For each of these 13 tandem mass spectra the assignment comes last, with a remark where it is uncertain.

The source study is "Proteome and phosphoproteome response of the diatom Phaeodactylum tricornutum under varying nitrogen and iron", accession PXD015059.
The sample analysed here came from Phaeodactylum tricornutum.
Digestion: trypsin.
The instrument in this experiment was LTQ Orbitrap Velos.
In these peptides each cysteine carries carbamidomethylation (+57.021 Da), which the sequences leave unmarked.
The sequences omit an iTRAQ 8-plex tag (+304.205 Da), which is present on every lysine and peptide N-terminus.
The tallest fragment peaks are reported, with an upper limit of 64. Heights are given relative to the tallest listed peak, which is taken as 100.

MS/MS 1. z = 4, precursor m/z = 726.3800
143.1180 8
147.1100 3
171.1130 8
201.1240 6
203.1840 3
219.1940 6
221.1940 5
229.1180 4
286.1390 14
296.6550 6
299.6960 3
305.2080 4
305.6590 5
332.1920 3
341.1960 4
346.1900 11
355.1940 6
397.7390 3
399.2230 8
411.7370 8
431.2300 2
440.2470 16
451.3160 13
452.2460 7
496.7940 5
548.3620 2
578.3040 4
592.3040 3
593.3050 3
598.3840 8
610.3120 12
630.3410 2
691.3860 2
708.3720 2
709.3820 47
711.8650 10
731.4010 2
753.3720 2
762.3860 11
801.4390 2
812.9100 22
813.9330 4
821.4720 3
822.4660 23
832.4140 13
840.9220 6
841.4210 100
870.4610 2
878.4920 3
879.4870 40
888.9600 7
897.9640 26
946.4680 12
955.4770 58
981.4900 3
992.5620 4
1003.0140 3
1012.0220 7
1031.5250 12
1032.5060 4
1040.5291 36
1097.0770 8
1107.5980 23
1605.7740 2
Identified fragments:
299.6960  y2(2+)
399.2230  y4-NH3(2+)
451.3160  y1
598.3840  y2
709.3820  b4
879.4870  b6
992.5620  b7
Top candidate: VAM[Oxidation]SVAIIPMSAEFGYTDTFK - 0.70; none of these - 0.30
Observed mass: 2901.491 Da

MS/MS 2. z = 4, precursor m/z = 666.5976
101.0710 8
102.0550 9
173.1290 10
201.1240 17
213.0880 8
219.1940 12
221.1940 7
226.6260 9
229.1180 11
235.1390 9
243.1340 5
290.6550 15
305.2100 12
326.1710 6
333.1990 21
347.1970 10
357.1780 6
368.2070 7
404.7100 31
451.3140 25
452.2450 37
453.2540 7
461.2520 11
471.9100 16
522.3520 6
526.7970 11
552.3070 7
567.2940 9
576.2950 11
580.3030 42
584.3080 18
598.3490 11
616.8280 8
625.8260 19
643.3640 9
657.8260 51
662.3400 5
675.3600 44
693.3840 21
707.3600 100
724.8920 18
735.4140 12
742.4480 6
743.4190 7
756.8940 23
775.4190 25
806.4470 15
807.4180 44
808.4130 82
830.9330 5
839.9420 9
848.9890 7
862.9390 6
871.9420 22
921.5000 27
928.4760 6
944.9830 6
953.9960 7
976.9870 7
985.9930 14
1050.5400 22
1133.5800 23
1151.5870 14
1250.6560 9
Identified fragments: none
Top candidate: not identified
Observed mass: 2662.361 Da

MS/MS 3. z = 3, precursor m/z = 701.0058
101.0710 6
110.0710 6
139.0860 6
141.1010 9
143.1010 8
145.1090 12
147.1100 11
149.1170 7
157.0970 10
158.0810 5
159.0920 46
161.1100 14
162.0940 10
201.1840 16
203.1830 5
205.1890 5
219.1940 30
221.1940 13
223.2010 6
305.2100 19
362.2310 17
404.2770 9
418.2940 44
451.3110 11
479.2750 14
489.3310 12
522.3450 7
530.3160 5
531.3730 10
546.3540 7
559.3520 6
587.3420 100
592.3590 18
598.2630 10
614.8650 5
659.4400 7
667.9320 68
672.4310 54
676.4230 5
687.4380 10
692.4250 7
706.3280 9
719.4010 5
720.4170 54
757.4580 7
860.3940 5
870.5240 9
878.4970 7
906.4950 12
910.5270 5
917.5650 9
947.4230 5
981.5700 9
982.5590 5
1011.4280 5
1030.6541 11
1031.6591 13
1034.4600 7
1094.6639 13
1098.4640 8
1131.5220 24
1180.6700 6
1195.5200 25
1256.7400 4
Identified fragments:
101.0710  Q immonium
159.0920  W immonium
305.2100  whole tag
479.2750  b2
592.3590  b3
598.2630  y11(2+)
692.4250  a4
706.3280  y6
720.4170  b4
878.4970  a5
906.4950  b5
1011.4280  y9
1034.4600  y10-CH4SO
1098.4640  y10
1131.5220  y11-CH4SO
1195.5200  y11
Top candidate: SSIQWPSSAM[Oxidation]NCGTVR - 0.90
Observed mass: 2099.996 Da

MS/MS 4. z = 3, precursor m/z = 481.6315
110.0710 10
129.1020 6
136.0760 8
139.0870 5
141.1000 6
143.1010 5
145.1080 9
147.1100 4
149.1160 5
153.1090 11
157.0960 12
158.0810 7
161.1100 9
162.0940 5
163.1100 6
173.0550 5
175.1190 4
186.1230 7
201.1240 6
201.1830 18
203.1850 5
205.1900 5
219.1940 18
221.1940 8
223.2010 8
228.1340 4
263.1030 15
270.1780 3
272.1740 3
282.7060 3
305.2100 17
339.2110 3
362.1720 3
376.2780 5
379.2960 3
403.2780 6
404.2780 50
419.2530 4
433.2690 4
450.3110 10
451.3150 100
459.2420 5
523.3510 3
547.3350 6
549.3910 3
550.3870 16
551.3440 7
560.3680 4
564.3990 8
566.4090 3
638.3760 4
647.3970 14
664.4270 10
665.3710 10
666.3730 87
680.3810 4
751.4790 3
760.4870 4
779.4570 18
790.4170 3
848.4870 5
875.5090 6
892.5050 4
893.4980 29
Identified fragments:
228.1340  int LN
263.1030  int FD
305.2100  whole tag
404.2780  b1
451.3150  y1
523.3510  a2
550.3870  y2
551.3440  b2
638.3760  a3
647.3970  y3-NH3
664.4270  y3
666.3730  b3
760.4870  y4-NH3
779.4570  b4
875.5090  y5-NH3
893.4980  b5
Top candidate: VFDLNVK - 0.90
Observed mass: 1441.873 Da

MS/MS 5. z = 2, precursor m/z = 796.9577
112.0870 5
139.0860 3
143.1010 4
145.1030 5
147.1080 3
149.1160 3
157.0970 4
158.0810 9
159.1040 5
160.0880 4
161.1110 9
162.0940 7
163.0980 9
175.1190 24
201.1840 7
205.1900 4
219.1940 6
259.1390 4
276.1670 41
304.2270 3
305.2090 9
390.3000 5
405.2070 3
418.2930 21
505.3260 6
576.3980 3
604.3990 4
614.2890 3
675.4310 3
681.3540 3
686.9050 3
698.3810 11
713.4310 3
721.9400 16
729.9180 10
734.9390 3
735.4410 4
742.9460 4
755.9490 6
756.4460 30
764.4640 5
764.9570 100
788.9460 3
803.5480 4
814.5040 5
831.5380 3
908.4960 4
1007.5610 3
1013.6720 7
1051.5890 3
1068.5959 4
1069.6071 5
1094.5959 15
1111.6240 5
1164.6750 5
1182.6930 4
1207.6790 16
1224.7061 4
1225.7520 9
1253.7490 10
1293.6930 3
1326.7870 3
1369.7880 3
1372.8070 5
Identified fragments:
112.0870  R-NH3 immonium
175.1190  y1
259.1390  y2-NH3
276.1670  y2
390.3000  a1
405.2070  y3
418.2930  b1
505.3260  b2
576.3980  a3
604.3990  b3
675.4310  b4
698.3810  y6-CH4SO
764.9570  precursor-CH4SO(2+)
814.5040  b5-NH3
831.5380  b5
1111.6240  y10-CH4SO
1253.7490  b9-CH4SO
Top candidate: ISVARPLM[Oxidation]ETR - 0.95
Observed mass: 1591.901 Da

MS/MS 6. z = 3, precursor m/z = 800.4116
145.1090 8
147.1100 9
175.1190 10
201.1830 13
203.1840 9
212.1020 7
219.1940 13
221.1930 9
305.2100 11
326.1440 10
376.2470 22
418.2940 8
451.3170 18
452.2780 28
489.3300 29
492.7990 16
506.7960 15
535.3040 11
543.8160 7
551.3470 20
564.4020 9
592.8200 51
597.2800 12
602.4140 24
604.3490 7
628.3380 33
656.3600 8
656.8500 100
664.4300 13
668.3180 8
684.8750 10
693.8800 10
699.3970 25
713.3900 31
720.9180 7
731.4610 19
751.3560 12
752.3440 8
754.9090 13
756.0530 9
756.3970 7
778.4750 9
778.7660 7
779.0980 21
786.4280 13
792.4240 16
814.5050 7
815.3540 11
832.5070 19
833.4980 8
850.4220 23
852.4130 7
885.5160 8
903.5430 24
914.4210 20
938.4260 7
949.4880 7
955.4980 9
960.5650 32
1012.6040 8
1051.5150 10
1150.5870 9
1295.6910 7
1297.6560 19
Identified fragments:
175.1190  y1
212.1020  int GPG
305.2100  whole tag
326.1440  int PGGN
376.2470  b1
489.3300  b2
597.2800  y5
602.4140  b3
668.3180  y6
731.4610  b4
751.3560  y7-CH4SO
815.3540  y7
832.5070  b5
850.4220  y8-CH4SO
903.5430  b6
914.4210  y8
949.4880  y9-CH4SO
960.5650  b7
Top candidate: ALIETAGPGGNTVVM[Oxidation]AGFM[Oxidation]AR - 0.99
Observed mass: 2398.213 Da

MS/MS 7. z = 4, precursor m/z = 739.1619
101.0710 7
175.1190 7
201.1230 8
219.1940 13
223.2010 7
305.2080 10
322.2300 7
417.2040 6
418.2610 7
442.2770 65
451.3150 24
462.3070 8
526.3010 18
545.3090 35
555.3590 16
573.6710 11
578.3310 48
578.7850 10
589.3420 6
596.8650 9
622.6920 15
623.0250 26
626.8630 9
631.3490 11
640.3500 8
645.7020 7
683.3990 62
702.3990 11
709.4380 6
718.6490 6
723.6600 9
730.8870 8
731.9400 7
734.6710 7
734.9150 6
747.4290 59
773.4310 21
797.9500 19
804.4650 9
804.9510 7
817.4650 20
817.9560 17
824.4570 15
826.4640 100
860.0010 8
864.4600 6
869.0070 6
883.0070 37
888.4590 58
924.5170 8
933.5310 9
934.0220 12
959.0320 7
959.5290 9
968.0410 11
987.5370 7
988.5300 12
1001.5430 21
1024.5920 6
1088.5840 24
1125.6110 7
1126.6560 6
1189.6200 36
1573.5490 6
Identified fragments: none
Top candidate: no peptide assigned
Observed mass: 2952.618 Da

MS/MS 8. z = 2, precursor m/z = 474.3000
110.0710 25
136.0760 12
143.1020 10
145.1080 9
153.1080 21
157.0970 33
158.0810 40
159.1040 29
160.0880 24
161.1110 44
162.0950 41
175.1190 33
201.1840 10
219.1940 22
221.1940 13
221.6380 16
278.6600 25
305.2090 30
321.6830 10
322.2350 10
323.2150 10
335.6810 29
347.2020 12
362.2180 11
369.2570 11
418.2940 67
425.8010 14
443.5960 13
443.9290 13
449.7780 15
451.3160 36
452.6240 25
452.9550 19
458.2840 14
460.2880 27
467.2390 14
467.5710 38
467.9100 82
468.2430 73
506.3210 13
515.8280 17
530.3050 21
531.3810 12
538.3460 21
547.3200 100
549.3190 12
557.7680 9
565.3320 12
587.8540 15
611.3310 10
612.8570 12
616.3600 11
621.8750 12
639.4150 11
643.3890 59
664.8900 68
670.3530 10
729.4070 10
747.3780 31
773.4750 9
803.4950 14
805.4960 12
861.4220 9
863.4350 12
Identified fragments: none
Top candidate: not identified
Observed mass: 946.585 Da

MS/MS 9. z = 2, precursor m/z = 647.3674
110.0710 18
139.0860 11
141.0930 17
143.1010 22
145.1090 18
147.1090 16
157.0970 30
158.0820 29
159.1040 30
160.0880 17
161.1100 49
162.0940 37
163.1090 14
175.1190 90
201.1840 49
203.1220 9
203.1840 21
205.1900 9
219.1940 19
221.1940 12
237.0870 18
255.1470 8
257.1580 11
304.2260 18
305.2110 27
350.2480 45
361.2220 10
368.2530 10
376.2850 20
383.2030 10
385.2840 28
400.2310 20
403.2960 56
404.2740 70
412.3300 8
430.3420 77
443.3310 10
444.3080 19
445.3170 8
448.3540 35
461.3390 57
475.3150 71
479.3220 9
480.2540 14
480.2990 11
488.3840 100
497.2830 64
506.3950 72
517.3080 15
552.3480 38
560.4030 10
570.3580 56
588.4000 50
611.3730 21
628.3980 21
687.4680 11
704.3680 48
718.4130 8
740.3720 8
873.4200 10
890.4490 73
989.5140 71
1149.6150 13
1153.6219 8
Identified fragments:
175.1190  y1
257.1580  y2-NH3
305.2110  whole tag
361.2220  y3
376.2850  a1
404.2740  b1
704.3680  y7
718.4130  b4
873.4200  y8-NH3
890.4490  y8
Top candidate: VWGANTSVR - 0.75; none of these - 0.25
Observed mass: 1292.720 Da

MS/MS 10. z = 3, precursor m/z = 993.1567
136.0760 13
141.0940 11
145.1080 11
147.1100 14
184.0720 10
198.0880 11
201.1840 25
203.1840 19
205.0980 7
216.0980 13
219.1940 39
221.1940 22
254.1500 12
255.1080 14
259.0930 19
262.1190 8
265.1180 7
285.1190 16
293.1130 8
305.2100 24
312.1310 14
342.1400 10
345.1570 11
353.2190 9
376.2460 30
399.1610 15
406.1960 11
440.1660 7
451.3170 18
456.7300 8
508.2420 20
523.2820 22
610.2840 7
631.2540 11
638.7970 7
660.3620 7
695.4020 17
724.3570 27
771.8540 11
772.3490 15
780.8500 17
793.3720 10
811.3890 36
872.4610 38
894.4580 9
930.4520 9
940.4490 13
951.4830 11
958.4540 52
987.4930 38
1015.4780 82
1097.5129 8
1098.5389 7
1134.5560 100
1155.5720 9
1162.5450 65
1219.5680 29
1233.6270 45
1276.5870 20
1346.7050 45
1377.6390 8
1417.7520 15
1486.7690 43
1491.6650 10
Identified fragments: none
Top candidate: no peptide assigned
Observed mass: 2976.448 Da

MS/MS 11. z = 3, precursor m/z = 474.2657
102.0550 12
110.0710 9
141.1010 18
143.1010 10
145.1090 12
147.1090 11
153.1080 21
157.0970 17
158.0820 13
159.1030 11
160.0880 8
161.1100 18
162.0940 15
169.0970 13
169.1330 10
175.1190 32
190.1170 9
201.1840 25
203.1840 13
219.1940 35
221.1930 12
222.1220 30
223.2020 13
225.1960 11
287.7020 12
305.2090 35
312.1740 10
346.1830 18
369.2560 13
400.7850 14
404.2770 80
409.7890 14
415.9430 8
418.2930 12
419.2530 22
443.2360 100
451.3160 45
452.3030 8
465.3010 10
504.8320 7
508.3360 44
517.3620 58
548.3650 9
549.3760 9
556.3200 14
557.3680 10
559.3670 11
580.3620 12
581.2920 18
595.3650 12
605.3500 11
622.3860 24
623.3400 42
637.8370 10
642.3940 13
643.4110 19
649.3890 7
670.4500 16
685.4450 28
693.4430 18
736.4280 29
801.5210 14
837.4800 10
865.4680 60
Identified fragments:
102.0550  E immonium
175.1190  y1
222.1220  y5(2+)
346.1830  y4
419.2530  b1
443.2360  y5
556.3200  y6
623.3400  b3
736.4280  b4
837.4800  a5
865.4680  b5
Top candidate: NFGLEIPGGGR - 0.95
Observed mass: 1419.775 Da

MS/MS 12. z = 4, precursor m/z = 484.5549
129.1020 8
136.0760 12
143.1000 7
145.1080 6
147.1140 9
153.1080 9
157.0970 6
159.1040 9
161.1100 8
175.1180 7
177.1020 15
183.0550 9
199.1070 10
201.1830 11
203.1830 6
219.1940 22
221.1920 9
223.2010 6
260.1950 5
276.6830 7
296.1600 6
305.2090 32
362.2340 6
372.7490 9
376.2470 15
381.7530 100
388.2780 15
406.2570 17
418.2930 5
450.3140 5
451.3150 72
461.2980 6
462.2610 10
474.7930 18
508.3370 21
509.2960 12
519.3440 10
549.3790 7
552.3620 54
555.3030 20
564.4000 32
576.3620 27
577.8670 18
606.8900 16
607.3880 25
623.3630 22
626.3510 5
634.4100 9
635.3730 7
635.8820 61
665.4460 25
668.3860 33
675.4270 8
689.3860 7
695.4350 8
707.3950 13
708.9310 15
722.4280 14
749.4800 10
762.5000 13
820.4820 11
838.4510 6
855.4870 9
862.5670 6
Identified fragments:
276.6830  y2(2+)
305.2090  whole tag
406.2570  b1
451.3150  y1
519.3440  b2
549.3790  y4(2+)
552.3620  y2
576.3620  b3
606.8900  y5(2+)
635.8820  b6(2+)
665.4460  y3
708.9310  y7(2+)
838.4510  b5
Top candidate: TLGFDKITK - 0.98
Observed mass: 1934.190 Da

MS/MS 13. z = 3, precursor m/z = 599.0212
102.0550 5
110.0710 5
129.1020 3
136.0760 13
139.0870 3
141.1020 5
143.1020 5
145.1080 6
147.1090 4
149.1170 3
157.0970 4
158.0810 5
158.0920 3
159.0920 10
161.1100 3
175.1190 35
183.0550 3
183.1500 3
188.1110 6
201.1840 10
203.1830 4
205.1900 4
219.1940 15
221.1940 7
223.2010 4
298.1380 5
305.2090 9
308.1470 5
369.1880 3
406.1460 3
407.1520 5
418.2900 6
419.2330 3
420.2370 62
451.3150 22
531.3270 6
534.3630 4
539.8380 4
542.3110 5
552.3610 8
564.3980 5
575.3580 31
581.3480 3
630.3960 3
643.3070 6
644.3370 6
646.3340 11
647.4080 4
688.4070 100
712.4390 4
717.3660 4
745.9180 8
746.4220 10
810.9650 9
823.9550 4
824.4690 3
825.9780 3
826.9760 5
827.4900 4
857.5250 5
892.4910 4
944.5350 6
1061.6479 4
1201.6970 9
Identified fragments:
102.0550  E immonium
158.0920  y1-NH3
175.1190  y1
298.1380  int PEA
420.2370  b1
531.3270  y9-NH3(2+)
539.8380  y9(2+)
542.3110  b7(2+)
575.3580  y10(2+)
581.3480  y5-H2O
646.3340  b3
688.4070  y12(2+)
712.4390  y6
717.3660  b4
810.9650  b12(2+)
1061.6479  y9-NH3
Top candidate: DPEAPLRIPVLDR - 0.50; none of these - 0.50
Observed mass: 1794.042 Da